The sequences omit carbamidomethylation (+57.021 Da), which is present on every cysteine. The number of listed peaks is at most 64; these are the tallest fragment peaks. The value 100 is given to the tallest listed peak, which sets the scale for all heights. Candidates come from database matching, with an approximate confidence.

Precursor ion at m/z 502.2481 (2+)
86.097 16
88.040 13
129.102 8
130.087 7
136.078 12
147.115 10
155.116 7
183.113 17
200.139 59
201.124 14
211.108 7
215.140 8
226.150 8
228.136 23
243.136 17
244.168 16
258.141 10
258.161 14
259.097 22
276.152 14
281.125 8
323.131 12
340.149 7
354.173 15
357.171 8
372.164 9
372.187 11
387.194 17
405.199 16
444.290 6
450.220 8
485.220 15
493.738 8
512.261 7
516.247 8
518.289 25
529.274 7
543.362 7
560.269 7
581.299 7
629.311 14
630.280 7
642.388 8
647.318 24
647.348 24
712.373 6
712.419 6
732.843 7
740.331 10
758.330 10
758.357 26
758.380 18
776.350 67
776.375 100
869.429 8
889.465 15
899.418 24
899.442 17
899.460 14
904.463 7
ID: NLEELEEK [0.99]
Theoretical neutral mass: 1002.4870 Da | Cleavages seen: 7 of 7 | Protein: Ras GTPase-activating protein-binding protein 2 (G3BP2, Q9UN86) | Position in protein: 217-224 | Organism: Homo sapiens
Peak identities: 86.097 = imm. L/I, 129.102 = y1-H2O, 130.087 = y1-NH3, 147.115 = y1, 200.139 = a2, 211.108 = b2-NH3, 215.140 = LE-CO internal, 228.136 = b2, 243.136 = LE internal, 258.141 = y2-H2O, 276.152 = y2, 340.149 = b3-NH3, 357.171 = b3, 387.194 = y3-H2O, 405.199 = y3, 493.738 = precursor-NH3++, 518.289 = y4, 581.299 = b5-H2O, 629.311 = y5-H2O, 647.318 = y5, 758.357 = y6-H2O, 776.375 = y6, 889.465 = y7

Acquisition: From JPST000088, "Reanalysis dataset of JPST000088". Taxon: Homo sapiens. Protein digestion was performed with trypsin. Source instrument: TripleTOF 5600.